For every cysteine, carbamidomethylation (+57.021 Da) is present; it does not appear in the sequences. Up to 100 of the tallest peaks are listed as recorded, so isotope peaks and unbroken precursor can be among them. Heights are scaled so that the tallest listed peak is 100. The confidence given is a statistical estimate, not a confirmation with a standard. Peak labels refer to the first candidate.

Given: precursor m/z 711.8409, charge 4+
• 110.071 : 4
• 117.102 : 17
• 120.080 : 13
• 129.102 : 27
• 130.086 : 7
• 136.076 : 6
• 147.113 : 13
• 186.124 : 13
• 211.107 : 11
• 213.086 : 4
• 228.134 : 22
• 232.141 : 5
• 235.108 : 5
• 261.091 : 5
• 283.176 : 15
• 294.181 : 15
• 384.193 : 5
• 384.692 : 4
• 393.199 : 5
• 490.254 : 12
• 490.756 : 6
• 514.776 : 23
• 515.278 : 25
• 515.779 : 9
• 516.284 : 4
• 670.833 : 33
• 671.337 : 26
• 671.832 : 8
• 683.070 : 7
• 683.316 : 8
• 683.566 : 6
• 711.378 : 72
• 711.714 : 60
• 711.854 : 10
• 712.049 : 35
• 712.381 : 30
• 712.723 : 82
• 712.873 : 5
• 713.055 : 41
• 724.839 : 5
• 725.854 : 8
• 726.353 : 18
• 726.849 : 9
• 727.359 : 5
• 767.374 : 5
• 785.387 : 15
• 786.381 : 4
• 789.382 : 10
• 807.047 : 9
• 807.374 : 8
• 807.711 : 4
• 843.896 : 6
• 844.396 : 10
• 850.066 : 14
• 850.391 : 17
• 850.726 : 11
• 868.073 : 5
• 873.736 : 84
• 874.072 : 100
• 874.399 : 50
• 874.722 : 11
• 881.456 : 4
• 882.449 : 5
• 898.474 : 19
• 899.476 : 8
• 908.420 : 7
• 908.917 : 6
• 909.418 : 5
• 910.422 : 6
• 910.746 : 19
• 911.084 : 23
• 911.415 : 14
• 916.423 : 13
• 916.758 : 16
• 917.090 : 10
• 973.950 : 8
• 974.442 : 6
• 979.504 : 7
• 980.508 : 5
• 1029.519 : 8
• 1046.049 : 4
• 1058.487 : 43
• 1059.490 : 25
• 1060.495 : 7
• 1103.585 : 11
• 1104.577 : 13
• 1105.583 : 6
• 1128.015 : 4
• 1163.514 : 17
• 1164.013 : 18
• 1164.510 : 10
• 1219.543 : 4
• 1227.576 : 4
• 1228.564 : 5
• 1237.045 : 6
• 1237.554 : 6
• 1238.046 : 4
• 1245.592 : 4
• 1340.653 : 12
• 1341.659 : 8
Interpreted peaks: y9 (1058.49) | y12²⁺ (670.83) | y12²⁺ M+1 (671.34) | y9 M+1 (1059.49) | b8 (898.47) | y13-NH3²⁺ (726.35) | internal-PGK (283.18) | b7 (785.39) | b2 (186.12) | y12 (1340.65) | y13³⁺ (490.25) | y6 (789.38) | y22³⁺ (844.40) | y13-NH3²⁺ M+1 (726.85) | y12 M+1 (1341.66) | b8 M+1 (899.48) | y12²⁺ M+2 (671.83) | y17²⁺ (973.95) | y13-H2O²⁺ (725.85) | b9 (1029.52) | y9 M+2 (1060.50) | y16²⁺ (908.42) | y15²⁺ (843.90) | y16²⁺ M+1 (908.92) | b7-H2O (767.37) | y16²⁺ M+2 (909.42) | b7²⁺ (393.20) | y2 (232.14) | b7-H2O²⁺ (384.19) | b11-H2O (1227.58) | b8-NH3 (881.46) | b11 (1245.59) | b7-H2O²⁺ M+1 (384.69)
Candidates:
  KGQQQQSLMESMQPGKPGDWELEGR	0.99
Theoretical neutral mass: 2843.3331 Da
Precursor mass error: +0.5 ppm
Matched intensity: 25%
Cleavages seen: 12 of 24
From protein: Rho guanine nucleotide exchange factor 33 (Arhgef33, Q8BW86)
Protein's organism: Mus musculus
Residues whose order the peaks leave open: K1-G2, Q4-S7, P14-K16, P17-D19, W20-E23, G24-R25

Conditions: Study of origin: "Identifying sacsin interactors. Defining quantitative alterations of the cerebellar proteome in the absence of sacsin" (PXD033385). The study covers Homo sapiens and Mus musculus. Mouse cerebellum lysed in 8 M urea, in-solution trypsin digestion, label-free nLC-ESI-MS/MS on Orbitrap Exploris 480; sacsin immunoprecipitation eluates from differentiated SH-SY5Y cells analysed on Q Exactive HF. Sample details: strain: C57BL/6; material: cerebellum; genotype: Sacs knockout; extract: whole tissue lysate (8 M urea); method: Orbitrap Exploris 480. Protease: trypsin. Fragmentation type: HCD.